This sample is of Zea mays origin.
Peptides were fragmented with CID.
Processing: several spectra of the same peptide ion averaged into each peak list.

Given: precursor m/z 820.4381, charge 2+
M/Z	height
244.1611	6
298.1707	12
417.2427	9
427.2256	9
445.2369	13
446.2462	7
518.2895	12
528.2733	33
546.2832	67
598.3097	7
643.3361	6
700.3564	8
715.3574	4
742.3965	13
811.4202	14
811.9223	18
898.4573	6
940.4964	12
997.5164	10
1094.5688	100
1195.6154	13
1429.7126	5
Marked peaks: y2 = 244.1611; b3 = 298.1707; a4 = 417.2427; b4-H2O = 427.2256; b4 = 445.2369; b4+i = 446.2462; a5 = 518.2895; b5-H2O = 528.2733; b5 = 546.2832; y12^2 = 598.3097; b6 = 643.3361; b7 = 700.3564; y14^2 = 715.3574; y7 = 742.3965; precursor-H2O^2 = 811.4202; precursor-H2O^2+i = 811.9223; b9 = 898.4573; y9 = 940.4964; y10 = 997.5164; y11 = 1094.5688; y12 = 1195.6154; y14 = 1429.7126
Interpretation: PLSFTPGPTPAQTTPK
P(correct): 0.99
Also possible: none
Order not shown by the fragments: P1-L2, P8-T9, P10-T14, P15-K16